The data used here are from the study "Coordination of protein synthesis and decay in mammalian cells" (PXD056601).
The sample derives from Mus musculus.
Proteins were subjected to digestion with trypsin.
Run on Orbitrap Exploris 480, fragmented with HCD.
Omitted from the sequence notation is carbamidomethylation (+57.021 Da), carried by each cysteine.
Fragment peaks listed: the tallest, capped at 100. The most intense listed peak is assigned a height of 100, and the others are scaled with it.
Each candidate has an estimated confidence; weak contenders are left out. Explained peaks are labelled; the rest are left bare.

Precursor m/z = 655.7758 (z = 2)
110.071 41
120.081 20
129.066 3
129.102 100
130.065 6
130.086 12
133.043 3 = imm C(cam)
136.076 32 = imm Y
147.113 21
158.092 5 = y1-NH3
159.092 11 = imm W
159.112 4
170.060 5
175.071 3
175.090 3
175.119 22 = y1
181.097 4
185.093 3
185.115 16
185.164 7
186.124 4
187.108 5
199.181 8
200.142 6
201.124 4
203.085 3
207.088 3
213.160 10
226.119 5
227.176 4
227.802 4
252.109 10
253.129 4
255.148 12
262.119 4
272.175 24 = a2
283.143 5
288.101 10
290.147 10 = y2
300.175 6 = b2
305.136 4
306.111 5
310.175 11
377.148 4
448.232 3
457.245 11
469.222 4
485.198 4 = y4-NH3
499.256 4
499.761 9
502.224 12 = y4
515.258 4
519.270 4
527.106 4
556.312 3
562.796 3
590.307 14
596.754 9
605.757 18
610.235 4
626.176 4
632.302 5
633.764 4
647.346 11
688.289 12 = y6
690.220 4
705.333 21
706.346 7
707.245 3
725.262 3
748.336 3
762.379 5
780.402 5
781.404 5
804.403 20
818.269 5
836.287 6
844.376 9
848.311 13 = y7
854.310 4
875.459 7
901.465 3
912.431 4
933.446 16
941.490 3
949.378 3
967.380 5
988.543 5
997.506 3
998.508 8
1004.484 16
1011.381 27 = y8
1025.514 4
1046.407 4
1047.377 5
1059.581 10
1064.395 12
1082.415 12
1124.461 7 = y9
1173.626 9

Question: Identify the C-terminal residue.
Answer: Arginine [R].

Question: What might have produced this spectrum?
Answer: WLYCGEPDDR, probability 99%

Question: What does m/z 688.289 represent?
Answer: m/z 688.289 represents y6, namely the last 6 residues (GEPDDR), charge 1+.

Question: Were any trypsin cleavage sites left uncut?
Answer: The peptide contains none.